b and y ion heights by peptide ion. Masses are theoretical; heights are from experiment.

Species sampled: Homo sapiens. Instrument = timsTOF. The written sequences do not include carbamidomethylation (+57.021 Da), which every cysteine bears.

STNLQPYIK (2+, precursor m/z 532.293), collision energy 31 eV
303.130	883	b3
416.214	573	b4
520.313	999	y4
641.325	232	b6
648.372	294	y5
761.456	418	y6
875.499	380	y7
976.546	349	y8

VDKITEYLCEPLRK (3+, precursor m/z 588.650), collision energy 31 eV
257.179	299	y4^2
343.198	180	b3
401.716	553	y6^2
416.298	309	y3
425.221	741	b7^2
456.282	262	b4
458.258	410	y7^2
513.351	709	y4
539.789	428	y8^2
604.311	285	y9^2
642.393	667	y5
654.834	842	y10^2
686.372	51	b6
711.376	447	y11^2
775.424	451	y12^2
802.424	999	y6
809.419	97	b13^2
832.937	428	y13^2
849.435	359	b7
915.508	212	y7
962.519	359	b8
1078.571	470	y8
1207.614	285	y9
1308.662	175	y10

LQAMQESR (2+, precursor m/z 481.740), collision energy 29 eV
242.150	999	b2
519.252	620	y4
572.286	647	b5
721.330	500	y6
788.361	879	b7
849.388	444	y7

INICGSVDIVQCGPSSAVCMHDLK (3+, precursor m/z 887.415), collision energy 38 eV
228.134	608	b2
260.197	646	y2
341.218	556	b3
501.249	421	b4
512.283	646	y4
558.270	421	b5
622.792	421	y11^2
645.302	623	b6
731.318	781	y13^2
744.371	390	b7
795.347	451	y14^2
859.398	608	b8
902.422	353	y7
972.482	165	b9
973.459	255	y8
1051.987	999	y19^2
1080.498	743	y20^2
1143.510	646	b21^2
1160.513	616	y21^2
1199.609	75	b11
1217.055	631	y22^2
1244.576	330	y11

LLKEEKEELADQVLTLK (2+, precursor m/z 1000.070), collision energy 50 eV
361.245	413	y3
474.329	999	y4
484.313	517	b4
613.356	999	b5
701.456	370	y6
741.451	215	b6
816.483	474	y7
870.493	439	b7
887.520	207	y8
999.536	474	b8
1000.604	672	y9
1112.620	456	b9
1129.646	542	y10
1258.689	370	y11
1298.684	86	b11
1386.784	327	y12
1525.811	344	b13

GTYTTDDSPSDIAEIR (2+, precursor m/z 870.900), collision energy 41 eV
288.203	999	y2
322.140	838	b3
417.246	313	y3
423.187	343	b4
488.283	787	y4
601.367	797	y5
639.262	686	b6
803.426	545	y7
841.321	111	b8
900.479	827	y8
987.511	636	y9
1102.537	454	y10
1217.564	242	y11
1318.612	575	y12
1419.660	575	y13

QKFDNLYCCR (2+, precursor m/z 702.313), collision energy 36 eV
335.150	452	y2
404.229	513	b3
495.180	999	y3
633.299	330	b5
658.244	695	y4
746.383	565	b6
771.328	321	y5
885.371	400	y6
909.446	104	b7
1000.398	513	y7
1147.466	521	y8

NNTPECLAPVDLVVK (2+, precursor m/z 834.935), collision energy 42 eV
229.093	999	b2
246.181	144	y2
330.141	646	b3
345.250	392	y3
458.334	477	y4
556.236	477	b5
573.361	346	y5
769.482	699	y7
829.351	385	b7
840.519	444	y8
900.388	366	b8
953.603	999	y9
1113.634	346	y10
1242.676	333	y11
1339.729	470	y12
1522.757	137	b14

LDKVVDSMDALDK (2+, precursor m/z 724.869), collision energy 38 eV
375.224	923	y3
446.261	523	y4
456.282	247	b4
555.350	866	b5
561.288	447	y5
779.360	304	y7
894.387	619	y8
1003.477	352	b9
1092.524	999	y10

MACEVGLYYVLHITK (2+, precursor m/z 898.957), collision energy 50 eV
361.245	999	y3
363.116	999	b3
492.158	720	b4
498.303	712	y4
591.227	328	b5
611.388	524	y5
648.248	385	b6
710.456	573	y6
761.332	360	b7
873.519	393	y7
1036.583	761	y8
1149.667	720	y9
1186.527	180	b10
1206.688	483	y10